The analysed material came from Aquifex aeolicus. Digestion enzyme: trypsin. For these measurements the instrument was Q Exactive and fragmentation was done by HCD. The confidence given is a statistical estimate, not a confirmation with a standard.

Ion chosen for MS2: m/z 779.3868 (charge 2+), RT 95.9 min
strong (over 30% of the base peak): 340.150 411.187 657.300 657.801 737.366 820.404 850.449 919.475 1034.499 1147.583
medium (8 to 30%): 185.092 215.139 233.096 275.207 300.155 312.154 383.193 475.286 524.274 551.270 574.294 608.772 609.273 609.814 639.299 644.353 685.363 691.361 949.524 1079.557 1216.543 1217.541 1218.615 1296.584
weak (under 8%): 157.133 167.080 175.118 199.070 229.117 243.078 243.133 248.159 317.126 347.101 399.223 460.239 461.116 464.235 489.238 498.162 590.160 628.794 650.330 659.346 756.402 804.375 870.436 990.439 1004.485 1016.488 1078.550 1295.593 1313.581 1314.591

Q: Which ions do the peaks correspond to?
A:
275.21	y2 +KK
475.29	y4 +AE
691.36	y6 +SE
820.40	y7 +E
919.48	y8 +V
460.24	y8^2
1034.50	y9 +D
1147.58	y10 +L
574.29	y10^2
1218.62	y11 +A
609.81	y11^2
659.35	y12^2 +V
340.15	b3 +[-17.0265]-QEV
411.19	b4 +A
524.27	b5 +L
639.30	b6 +D
1016.49	y9-H2O
312.15	a3
383.19	a4
229.12	internal EV
300.16	internal EVA
399.22	internal VALD

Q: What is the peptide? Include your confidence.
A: [-17.0265]-QEVALDVESEAEKK, probability 0.99
Another precursor seems to contribute: EMGC[+57.0215]EVISVSTDTK [z=2] - y2 248.16, y4 464.24, y5 551.27, y7 737.37, y8 850.45, y9 949.52